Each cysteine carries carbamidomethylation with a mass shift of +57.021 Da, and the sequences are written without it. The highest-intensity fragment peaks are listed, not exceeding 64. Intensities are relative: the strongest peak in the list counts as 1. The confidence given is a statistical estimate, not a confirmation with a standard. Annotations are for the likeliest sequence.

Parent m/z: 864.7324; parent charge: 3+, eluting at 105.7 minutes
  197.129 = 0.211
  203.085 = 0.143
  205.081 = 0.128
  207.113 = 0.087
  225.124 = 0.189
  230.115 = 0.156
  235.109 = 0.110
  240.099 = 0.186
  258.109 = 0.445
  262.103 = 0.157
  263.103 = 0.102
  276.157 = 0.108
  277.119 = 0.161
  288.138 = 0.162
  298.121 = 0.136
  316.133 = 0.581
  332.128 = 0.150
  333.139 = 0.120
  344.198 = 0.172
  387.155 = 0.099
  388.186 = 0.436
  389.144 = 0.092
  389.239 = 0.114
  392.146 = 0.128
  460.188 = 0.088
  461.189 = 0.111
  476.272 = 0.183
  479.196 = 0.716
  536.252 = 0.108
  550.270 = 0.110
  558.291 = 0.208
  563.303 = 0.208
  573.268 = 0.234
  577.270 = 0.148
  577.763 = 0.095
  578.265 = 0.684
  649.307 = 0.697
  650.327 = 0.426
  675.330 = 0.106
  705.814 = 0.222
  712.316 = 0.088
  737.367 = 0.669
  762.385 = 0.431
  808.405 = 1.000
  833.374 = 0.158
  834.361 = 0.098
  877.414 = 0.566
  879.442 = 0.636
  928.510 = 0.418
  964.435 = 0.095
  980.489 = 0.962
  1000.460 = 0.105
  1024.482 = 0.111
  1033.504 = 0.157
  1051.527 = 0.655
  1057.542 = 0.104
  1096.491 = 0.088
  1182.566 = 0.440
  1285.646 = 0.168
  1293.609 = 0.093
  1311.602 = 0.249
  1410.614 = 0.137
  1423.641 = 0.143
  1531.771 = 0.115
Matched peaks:
m/z 808.405: y8+
m/z 980.489: y10+
m/z 479.196: b3+
m/z 649.307: b5+
m/z 578.265: b4+
m/z 737.367: y7+
m/z 1051.527: y11+
m/z 879.442: y9+
m/z 316.133: b2+
m/z 877.414: b7+
m/z 258.109: EQ internal
m/z 1182.566: y12+
m/z 762.385: b6+
m/z 1311.602: y13+
m/z 563.303: y5+
m/z 240.099: EQ-H2O internal
m/z 476.272: y4+
m/z 288.138: a2+
m/z 277.119: FE internal
m/z 262.103: SSS internal
m/z 230.115: AAS internal
m/z 332.128: EMA internal
m/z 203.085: MA internal
m/z 1410.614: b11+
m/z 298.121: b2-H2O+
m/z 392.146: DFE internal
m/z 333.139: ASSS internal
m/z 389.239: y3+
m/z 461.189: b3-H2O+
m/z 1024.482: b8+
m/z 550.270: a4+
m/z 235.109: DF-CO internal
m/z 276.157: y2+
m/z 263.103: DF internal
m/z 1293.609: y13-H2O+
m/z 460.188: QEMA internal
Interpretation: (+42.01)-LCYVALDFEQEMATAASSSSLEK
Confidence: 90%
PTMs: acetylation on the N-terminus
Molecular formula: C111H174N26O41S2
Precursor error: -0.7 ppm

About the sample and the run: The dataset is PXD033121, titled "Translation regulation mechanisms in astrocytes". Sample origin: Mus musculus. The digest was prepared with trypsin. Spectra from Q Exactive HF, fragmentation method HCD.